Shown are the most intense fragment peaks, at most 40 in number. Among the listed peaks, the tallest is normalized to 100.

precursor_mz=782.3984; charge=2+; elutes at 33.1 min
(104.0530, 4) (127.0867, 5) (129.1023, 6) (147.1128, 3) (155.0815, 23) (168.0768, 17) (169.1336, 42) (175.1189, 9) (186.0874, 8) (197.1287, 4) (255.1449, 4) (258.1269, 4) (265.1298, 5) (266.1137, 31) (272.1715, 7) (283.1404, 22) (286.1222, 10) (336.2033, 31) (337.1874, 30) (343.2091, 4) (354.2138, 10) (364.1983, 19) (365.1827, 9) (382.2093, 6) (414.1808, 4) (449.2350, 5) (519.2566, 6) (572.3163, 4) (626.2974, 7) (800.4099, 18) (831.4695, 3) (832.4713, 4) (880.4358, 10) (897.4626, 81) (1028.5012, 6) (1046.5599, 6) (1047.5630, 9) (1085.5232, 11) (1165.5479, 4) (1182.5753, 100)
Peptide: QGPVPGMPPMTQAPR [confident, 99%]
Mods: none; Molecular formula: C67H110N20O19S2; Monoisotopic mass: 1562.7698 Da; Precursor mass error: +8.0 ppm; Matched intensity: 83%; Protein: U1 small nuclear ribonucleoprotein A (SNRPA, P09012); Position in protein: 138-152
Ion assignments:
ion	m/z
y11	1182.5753
y8	897.4626
PV-CO internal	169.1336
b3-NH3	266.1137
GP internal	155.0815
b3	283.1404
b4-H2O	364.1983
y7	800.4099
b2-H2O	168.0768
y10	1085.5232
y8-NH3	880.4358
a4	354.2138
PGM internal	286.1222
b4-NH3	365.1827
y1	175.1189
b2	186.0874
y2	272.1715
PPMTQA internal	626.2974
y9	1028.5012
b4	382.2093
b6-NH3	519.2566
b3-H2O	265.1298
GP-CO internal	127.0867
y8++	449.2350
y3	343.2091
a3	255.1449
immonium M	104.0530
PV internal	197.1287
y5	572.3163
y11-NH3	1165.5479

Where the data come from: The biological material was derived from Homo sapiens. Peptide fragmentation: HCD.